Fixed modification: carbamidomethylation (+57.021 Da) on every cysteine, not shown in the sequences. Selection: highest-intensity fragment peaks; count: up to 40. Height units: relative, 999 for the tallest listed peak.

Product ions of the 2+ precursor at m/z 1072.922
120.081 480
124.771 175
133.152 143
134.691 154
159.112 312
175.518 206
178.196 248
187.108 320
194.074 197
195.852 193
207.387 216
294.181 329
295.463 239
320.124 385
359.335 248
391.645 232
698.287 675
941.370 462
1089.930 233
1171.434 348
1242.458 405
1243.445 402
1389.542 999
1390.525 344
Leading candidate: SVFGDSYFADDNECEDFK [90%]
Theoretical neutral mass: 2143.8317 Da | Matched intensity: 59% | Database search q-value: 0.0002 | Order not fixed by the main ion series: S1-V2, F3-Y7, N12-E13, C14-D16, F17-K18
Explained peaks: [(120.081, "imm(F)"), (159.112, "a2"), (187.108, "b2"), (294.181, "y2"), (320.124, "int FGD"), (698.287, "y5"), (941.370, "y7"), (1171.434, "y9"), (1242.458, "y10"), (1389.542, "y11")]

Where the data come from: The study covers Spodoptera frugiperda and Trichoplusia ni. Recorded for this sample: strain: High Five; material: cells; extract: tryptic peptides, high pH reversed-phase prefractionated; method: MaxQuant Andromeda peak list, HCD FTMS. The proteins had been digested by trypsin. Fragment m/z values are singly charged equivalents where a charge could be assigned, and as recorded otherwise.